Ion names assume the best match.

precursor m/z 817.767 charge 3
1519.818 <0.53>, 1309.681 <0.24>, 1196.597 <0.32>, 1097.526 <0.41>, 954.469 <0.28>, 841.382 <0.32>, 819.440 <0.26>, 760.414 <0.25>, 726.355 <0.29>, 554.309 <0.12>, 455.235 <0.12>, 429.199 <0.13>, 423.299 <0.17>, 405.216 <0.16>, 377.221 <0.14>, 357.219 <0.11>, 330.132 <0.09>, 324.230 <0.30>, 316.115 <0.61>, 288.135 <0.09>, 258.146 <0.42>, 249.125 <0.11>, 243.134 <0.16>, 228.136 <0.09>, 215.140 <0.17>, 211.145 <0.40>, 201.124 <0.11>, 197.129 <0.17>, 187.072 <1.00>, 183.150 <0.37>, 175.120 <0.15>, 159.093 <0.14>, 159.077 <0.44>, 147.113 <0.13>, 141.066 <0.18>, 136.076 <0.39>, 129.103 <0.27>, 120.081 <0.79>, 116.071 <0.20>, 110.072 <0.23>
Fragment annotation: 147.113 [y(1)]; 455.235 [y(4)]; 554.309 [y(5)]; 726.355 [y(7)]; 841.382 [y(8)]; 954.469 [y(9)]; 1097.526 [y(10)]; 1196.597 [y(11)]; 1309.681 [y(12)]; 1519.818 [y(14)]; 760.414 [y(14)++]; 187.072 [b(2)]; 316.115 [b(3)]; 429.199 [b(4)]; 129.103 [y(1)-H2O]; 159.077 [a(2)]; 183.150 [PI-CO internal]; 197.129 [VP internal]; 211.145 [PI internal]; 215.140 [EL-CO internal]; 243.134 [EL internal]; 249.125 [FT internal]; 258.146 [TGV internal]; 324.230 [PIL internal]; 405.216 [FTGV internal]; 423.299 [VPIL internal]; 110.072 [immonium H]; 120.081 [immonium F]
Proposed sequence: GEELFTGVVPILVE(me)LDGDVNGHK (90%)
Elemental formula: C110H175N27O36
Share of listed intensity explained: 82%
Bonds covered: 13 of 22
Protein: Green fluorescent protein (GFP, P42212)
Precursor neutral mass: 2450.279 Da

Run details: The digesting enzyme was trypsin. Fragment ions were generated by HCD.